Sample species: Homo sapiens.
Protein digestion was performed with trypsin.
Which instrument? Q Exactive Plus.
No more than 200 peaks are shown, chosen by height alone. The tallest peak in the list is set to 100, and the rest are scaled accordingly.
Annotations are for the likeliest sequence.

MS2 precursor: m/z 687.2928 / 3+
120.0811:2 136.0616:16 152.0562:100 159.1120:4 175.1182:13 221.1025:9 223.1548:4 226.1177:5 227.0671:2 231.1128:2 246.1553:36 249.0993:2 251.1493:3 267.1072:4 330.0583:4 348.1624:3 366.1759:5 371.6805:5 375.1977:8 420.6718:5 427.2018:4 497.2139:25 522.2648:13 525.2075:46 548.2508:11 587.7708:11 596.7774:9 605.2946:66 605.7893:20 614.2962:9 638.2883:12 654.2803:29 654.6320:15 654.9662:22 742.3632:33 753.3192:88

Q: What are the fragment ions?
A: [(175.1182, "y1"), (246.1553, "y2"), (375.1977, "y3"), (522.2648, "y4"), (420.6718, "y6 2+"), (654.2803, "y10 2+"), (525.2075, "b4"), (638.2883, "b5"), (753.3192, "b6"), (742.3632, "y6-H3PO4"), (371.6805, "y6-H3PO4 2+"), (231.1128, "a2"), (497.2139, "a4"), (654.6320, "prec-H3PO4 3+"), (223.1548, "HL-CO internal"), (226.1177, "PQ internal"), (249.0993, "EH-H2O internal"), (251.1493, "HL internal"), (267.1072, "EH internal"), (366.1759, "HLD internal"), (120.0811, "imm F"), (654.9662, "prec-H3PO4 3+ iso1")]

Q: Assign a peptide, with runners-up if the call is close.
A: (-17.03)-QFEHLDPQNQHT(+79.97)FEAR
Conf.: near certain, 99%